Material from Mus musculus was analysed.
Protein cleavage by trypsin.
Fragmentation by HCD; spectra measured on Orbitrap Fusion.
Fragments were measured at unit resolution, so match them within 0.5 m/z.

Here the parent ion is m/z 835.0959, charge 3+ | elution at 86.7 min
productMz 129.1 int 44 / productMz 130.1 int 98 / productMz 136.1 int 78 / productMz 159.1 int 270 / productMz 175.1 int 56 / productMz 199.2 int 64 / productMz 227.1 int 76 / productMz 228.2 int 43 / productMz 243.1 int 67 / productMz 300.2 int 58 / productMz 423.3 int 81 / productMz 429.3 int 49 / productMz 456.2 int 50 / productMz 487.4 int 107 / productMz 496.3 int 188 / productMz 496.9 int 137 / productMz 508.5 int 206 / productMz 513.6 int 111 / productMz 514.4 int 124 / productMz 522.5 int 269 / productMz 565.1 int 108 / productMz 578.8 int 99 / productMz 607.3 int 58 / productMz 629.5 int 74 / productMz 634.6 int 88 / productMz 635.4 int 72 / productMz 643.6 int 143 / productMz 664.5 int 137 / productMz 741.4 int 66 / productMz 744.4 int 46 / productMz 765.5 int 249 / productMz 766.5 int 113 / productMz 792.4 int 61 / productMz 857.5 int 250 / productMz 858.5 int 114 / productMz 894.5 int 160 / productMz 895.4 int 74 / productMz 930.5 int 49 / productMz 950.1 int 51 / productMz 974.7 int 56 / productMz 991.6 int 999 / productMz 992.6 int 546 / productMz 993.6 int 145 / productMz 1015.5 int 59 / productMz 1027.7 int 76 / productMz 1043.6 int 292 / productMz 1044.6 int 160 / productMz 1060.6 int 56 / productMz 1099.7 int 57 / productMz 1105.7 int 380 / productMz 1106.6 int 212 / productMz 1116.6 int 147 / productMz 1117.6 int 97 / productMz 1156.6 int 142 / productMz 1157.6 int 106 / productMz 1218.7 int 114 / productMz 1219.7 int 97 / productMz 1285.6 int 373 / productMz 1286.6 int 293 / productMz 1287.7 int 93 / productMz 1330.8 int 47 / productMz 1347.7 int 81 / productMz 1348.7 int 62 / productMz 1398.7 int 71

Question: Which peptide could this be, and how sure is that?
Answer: IWRDTANWLEINPETGAIFTR
P(correct): 99%
Other contenders: none

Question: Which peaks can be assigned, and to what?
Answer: 159.1 = immonium W, 175.1 = y1, 300.2 = b2, 423.3 = y3, 429.3 = b7^2, 456.2 = b3, 496.3 = y9^2, 522.5 = b8^2, 578.8 = b9^2, 634.6 = b10-H2O^2, 643.6 = b10^2, 664.5 = y6, 765.5 = y7, 766.5 = y7 M+1, 857.5 = b7, 858.5 = b7 M+1, 894.5 = y8, 895.4 = y8 M+1, 991.6 = y9, 992.6 = y9 M+1, 1043.6 = b8, 1044.6 = b8 M+1, 1105.7 = y10, 1106.6 = y10 M+1, 1156.6 = b9, 1157.6 = b9 M+1, 1218.7 = y11, 1219.7 = y11 M+1, 1285.6 = b10, 1286.6 = b10 M+1, 1330.8 = y12-NH3, 1347.7 = y12, 1348.7 = y12 M+1, 1398.7 = b11

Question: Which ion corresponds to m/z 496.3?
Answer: The signal at m/z 496.3 corresponds to y9^2, namely the last 9 residues (PETGAIFTR), charge 2+.